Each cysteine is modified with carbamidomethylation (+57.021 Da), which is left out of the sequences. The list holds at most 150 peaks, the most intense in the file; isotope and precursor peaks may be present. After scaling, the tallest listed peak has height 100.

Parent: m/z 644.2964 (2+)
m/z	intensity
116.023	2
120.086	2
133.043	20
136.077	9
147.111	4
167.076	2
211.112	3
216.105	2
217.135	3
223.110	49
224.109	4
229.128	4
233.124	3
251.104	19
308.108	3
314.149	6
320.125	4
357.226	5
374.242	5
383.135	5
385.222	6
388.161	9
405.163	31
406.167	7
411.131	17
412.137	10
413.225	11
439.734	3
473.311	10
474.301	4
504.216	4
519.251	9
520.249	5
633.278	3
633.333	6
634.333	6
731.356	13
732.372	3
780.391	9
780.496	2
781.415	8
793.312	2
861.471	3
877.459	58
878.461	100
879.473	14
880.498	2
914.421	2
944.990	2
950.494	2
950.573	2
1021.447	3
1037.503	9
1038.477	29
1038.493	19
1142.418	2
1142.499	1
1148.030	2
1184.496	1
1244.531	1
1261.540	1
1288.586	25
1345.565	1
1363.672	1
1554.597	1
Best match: SYCPFCVQVK
Reliability: very strong, 99%
Backbone bonds with an ion: 6 of 9
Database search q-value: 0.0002
Marked peaks: 147.11 = y1, 374.24 = y3, 473.31 = y4, 633.33 = y5, 877.46 = y7, 1037.50 = y8, 519.25 = y8++, 251.10 = b2, 411.13 = b3, 223.11 = a2, 383.14 = a3, 405.16 = CPF internal, 731.36 = PFCVQV internal, 133.04 = imm(C(cam)), 136.08 = imm(Y), 406.17 = CPF internal iso1, 412.14 = b3 iso1

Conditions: Recorded for this sample: organism: Hordeum vulgare; material: seed embryo; extract: phosphopeptide enrichment (HAMMOC). Proteins were digested with trypsin. Recorded on TripleTOF 5600.